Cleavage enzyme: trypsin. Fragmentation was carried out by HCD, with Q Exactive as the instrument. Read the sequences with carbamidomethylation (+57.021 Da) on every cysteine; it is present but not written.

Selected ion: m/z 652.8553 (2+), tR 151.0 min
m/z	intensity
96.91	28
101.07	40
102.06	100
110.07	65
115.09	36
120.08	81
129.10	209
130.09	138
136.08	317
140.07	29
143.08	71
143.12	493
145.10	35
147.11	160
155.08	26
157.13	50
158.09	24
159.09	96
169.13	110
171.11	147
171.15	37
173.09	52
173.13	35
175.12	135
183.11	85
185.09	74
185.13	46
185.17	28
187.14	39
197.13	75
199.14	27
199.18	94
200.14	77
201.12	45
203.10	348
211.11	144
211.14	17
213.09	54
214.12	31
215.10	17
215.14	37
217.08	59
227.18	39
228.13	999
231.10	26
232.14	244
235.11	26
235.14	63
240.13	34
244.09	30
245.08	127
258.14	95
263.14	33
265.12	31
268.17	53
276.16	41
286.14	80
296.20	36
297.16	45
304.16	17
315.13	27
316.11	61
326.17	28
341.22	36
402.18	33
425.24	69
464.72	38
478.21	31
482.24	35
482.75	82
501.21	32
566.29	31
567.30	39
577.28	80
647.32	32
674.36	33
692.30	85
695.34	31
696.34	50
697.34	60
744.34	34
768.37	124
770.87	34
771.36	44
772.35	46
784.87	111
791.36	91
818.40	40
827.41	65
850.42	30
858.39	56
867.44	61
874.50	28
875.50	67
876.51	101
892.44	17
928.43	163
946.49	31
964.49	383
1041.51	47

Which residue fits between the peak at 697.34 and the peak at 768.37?
The two peaks differ by 71.03; this matches alanine (A), residue mass 71.04.

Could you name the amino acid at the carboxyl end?
That is lysine (K).

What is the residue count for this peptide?
Its length is 12 residues.

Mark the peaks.
y1 +K: 147.11
y4 +FMG: 482.24
y6 +NT: 697.34
y7 +A: 768.37
y8 +V: 867.44
y9 +P: 964.49
y9²⁺: 482.75
b2 +LN: 228.13
b3 +I: 341.22
y1-H2O: 129.10
y1-NH3: 130.09
y9-H2O: 946.49
b2-NH3: 211.11
a2: 200.14
PVA internal: 268.17
imm(F): 120.08

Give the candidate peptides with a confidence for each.
LNIPVANTFMGK
Est. probability: 99%
Probable second peptide in the scan: AVDEAGADWIHVDVMDGR (3+, m/z 652.64): b2 171.11, y1 175.12, y2 232.14, b3 286.14, y4 478.21, y5 577.28, y6 692.30, y8 928.43, y9 1041.51